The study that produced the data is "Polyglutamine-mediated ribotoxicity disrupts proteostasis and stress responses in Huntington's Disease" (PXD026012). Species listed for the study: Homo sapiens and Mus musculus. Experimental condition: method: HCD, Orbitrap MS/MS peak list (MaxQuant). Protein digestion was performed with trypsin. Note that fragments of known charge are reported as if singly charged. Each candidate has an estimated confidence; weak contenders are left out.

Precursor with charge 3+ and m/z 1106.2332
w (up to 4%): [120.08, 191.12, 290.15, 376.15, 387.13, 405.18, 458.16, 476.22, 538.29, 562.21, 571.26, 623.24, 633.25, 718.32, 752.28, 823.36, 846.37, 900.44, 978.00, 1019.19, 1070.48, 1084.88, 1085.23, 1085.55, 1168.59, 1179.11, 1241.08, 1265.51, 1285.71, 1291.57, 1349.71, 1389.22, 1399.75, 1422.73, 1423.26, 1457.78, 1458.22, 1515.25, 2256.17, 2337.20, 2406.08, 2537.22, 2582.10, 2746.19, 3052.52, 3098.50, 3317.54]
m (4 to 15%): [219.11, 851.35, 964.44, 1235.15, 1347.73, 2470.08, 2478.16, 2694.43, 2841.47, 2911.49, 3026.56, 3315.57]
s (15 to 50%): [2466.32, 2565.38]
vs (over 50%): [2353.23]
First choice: AFADAM[+15.9949]EVIPSTLAENAGLNPISTVTELRNR
Probability: 0.90
Lower-ranked matches: none close
PTMs: oxidation on M6
Formula: C142H234N40O49S
Precursor error: +0.3 ppm
Annotated peaks: 2353.23 y22, 2466.32 y23, 2565.38 y24, 2694.43 y25, 2841.47 y26, 1347.73 y25^2+, 851.35 b8, 964.44 b9, 219.11 b2, 752.28 b7, 1285.71 y11, 405.18 b4, 191.12 a2, 2256.17 y21, 476.22 b5, 120.08 immonium F, 623.24 b6, 1399.75 y12, 1168.59 y22-NH3^2+, 823.36 a8, 376.15 int. M[+15.9949]EV, 900.44 b9-CH4SO, 290.15 b3, 978.00 y18^2+, 538.29 y9^2+